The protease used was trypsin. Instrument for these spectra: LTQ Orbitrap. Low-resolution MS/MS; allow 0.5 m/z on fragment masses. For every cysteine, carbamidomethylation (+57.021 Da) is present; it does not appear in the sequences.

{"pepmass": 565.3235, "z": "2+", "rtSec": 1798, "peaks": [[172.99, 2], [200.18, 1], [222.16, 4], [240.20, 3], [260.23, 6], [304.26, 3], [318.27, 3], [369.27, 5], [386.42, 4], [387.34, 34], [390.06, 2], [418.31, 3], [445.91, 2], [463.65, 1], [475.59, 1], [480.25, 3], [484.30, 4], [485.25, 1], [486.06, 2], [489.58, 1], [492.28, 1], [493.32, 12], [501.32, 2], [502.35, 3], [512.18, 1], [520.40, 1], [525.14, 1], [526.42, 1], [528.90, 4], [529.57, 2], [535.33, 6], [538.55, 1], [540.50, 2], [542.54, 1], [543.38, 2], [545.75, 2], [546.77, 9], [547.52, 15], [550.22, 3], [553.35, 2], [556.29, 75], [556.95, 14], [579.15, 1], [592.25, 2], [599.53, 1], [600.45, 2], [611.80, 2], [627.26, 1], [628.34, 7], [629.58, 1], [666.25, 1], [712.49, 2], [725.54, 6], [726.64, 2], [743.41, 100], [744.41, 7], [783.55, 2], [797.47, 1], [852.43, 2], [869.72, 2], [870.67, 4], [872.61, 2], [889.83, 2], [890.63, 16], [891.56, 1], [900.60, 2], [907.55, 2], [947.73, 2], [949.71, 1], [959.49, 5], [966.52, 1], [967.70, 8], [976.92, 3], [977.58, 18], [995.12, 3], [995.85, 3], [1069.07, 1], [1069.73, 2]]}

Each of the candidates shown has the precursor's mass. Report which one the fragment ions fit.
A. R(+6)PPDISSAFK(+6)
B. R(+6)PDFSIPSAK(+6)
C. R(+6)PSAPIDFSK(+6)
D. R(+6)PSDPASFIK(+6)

C; R(+6)PSAPIDFSK(+6).

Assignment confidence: confident
Peak annotations:
743.41 b7
556.29 prec-H2O++
387.34 y3
977.58 b9
890.63 b8
967.70 y9
744.41 b7 iso1
628.34 b6
260.23 b2
725.54 b7-H2O
959.49 b9-H2O
369.27 y3-H2O
222.16 y2-H2O
870.67 y8
418.31 b4
502.35 y4
240.20 y2
726.64 b7-H2O iso1
712.49 y6
852.43 y8-H2O
872.61 b8-H2O
783.55 y7
891.56 b8 iso1